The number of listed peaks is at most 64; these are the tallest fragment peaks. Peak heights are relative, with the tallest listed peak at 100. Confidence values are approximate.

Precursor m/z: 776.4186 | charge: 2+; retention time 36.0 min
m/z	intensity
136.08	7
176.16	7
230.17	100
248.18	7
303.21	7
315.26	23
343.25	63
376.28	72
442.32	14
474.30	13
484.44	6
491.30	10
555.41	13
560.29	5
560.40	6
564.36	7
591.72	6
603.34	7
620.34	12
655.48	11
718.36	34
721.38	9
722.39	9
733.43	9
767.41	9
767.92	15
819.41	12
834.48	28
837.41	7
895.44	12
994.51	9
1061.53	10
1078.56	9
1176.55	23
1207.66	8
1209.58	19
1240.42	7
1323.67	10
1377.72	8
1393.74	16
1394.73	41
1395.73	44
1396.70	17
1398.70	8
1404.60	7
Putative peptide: [+229.1629]-IMEDTIEDK[+229.1629] 0.99
Molecular formula: C61[13C]8H116N12[15N]2O23S | Calculated monoisotopic mass: 1550.8268 Da | Matched intensity: 60% | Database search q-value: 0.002 | Protein match: Syntaxin-binding protein 1 (Stxbp1, O08599) | Residues: 485-493 | Observed mass: 1550.823 Da
Peak assignments:
376.28 → y1 +K[+229.1629]
491.30 → y2 +D
620.34 → y3 +E
733.43 → y4 +I
834.48 → y5 +T
1078.56 → y7 +ED
1209.58 → y8 +M
343.25 → b1 +[+229.1629]-I
474.30 → b2 +M
603.34 → b3 +E
718.36 → b4 +D
819.41 → b5 +T
1061.53 → b7 +IE
1176.55 → b8 +D
315.26 → a1
767.41 → precursor-H2O^2
767.92 → precursor-NH3^2
230.17 → whole tag

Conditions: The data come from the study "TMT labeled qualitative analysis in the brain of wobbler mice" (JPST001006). Source organism: Mus musculus. Sample conditions: material: brain; tmt mix: wobbler and wild type; fraction: 5. Proteins were subjected to digestion with trypsin. Mass spectrometer used: Q Exactive.